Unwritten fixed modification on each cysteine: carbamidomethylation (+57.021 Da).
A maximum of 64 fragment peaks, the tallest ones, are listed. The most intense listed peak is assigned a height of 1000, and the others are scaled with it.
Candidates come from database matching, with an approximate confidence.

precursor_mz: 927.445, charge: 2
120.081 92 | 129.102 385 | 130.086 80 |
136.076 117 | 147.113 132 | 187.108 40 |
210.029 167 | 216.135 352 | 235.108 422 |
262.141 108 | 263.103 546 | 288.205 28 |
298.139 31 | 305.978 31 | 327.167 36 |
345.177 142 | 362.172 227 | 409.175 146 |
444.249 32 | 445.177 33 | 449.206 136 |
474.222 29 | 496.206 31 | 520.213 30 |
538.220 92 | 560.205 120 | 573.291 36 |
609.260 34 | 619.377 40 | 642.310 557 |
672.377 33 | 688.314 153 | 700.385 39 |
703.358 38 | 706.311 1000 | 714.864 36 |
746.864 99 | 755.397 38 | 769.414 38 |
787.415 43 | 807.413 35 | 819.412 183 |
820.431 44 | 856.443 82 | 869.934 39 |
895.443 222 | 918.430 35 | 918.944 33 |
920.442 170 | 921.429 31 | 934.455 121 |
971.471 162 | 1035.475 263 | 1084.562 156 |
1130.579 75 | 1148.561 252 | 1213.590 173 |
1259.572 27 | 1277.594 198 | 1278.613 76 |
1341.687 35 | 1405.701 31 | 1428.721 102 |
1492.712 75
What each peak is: 120.081 is imm F | 129.102 is y1-H2O | 130.086 is y1-NH3 | 147.113 is y1 | 187.108 is internal-VS | 216.135 is internal-SK | 235.108 is a2 | 262.141 is y2 | 263.103 is b2 | 298.139 is internal-PAE | 345.177 is y3-CH4SO | 362.172 is b3 | 409.175 is y3 | 444.249 is internal-VSKE | 445.177 is internal-PAEM(+15.99) | 449.206 is b4 | 474.222 is y4-CH4SO | 520.213 is y4-H2O | 538.220 is y4 | 560.205 is internal-PAEM(+15.99)D | 609.260 is y5 | 642.310 is y6-CH4SO | 703.358 is y12^2 | 706.311 is y6 | 714.864 is y13-CH4SO^2 | 746.864 is y13^2 | 755.397 is y7-CH4SO | 856.443 is y8-CH4SO | 869.934 is y15^2 | 895.443 is prec-CH4SO^2 | 918.430 is prec-H2O^2 | 918.944 is prec-NH3^2 | 920.442 is y8 | 934.455 is b8 | 971.471 is y9-CH4SO | 1035.475 is y9 | 1084.562 is y10-CH4SO | 1130.579 is b10-H2O | 1213.590 is y11-CH4SO | 1259.572 is y11-H2O | 1277.594 is y11 | 1341.687 is y12-CH4SO | 1405.701 is y12 | 1428.721 is y13-CH4SO | 1492.712 is y13
Leading candidate: DFVSKELDTLPAEM(+15.99)DK - high
Mods: oxidation on M14; Molecular formula: C80H128N18O30S; Calculated monoisotopic mass: 1852.8764 Da; Share of listed intensity explained: 83%; Bond coverage: 13 of 15; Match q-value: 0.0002; From protein: Acyl-CoA dehydrogenase, short-chain specific (acdB, Q188I5)

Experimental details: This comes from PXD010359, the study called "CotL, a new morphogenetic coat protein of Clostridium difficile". Source organism: Clostridioides difficile 630. The sample: strain: 630; material: spores; extract: total spore proteins, urea 8 M. Proteins were cut into peptides with trypsin. How were the spectra acquired? On Q Exactive HF, using HCD.